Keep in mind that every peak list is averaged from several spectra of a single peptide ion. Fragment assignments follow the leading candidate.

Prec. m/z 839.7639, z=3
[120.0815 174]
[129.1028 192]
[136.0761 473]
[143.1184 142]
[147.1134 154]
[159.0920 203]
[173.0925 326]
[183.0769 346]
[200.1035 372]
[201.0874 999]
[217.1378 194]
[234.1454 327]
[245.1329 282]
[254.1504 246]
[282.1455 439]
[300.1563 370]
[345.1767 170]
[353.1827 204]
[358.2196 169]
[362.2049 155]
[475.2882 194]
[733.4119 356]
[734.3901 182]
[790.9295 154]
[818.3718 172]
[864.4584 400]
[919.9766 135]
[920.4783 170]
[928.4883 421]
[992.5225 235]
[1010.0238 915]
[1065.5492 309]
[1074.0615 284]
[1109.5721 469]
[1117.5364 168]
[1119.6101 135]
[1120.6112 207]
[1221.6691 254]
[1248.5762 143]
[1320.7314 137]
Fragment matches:
* 147.11 = y1
* 234.15 = y2
* 362.20 = y3
* 475.29 = y4
* 733.41 = y13 2+
* 790.93 = y14 2+
* 864.46 = y15 2+
* 928.49 = y16 2+
* 1010.02 = y17 2+
* 1074.06 = y18 2+
* 1109.57 = y19 2+
* 201.09 = b2
* 300.16 = b3
* 129.10 = y1-H2O
* 345.18 = y3-NH3
* 919.98 = y16-NH3 2+
* 1065.55 = y18-NH3 2+
* 183.08 = b2-H2O
* 282.15 = b3-H2O
* 353.18 = b4-H2O
* 173.09 = a2
* 200.10 = internal-AQ
* 120.08 = imm(F)
* 136.08 = imm(Y)
* 920.48 = y16-NH3 2+ isotope
Proposed peptide: EAVAQYQFDFGLRPSVAYLQSK (0.99)
Mods: none | Elemental formula: C116H173N29O34 | Explained intensity: 75% | Protein match: Putative outer membrane porin protein NmpC (nmpC, P21420) | Residues: 280-301 | Order not fixed by the main ion series: E1-A2, F10-Y18

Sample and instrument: Species: Escherichia coli. Precursor fragmentation: HCD.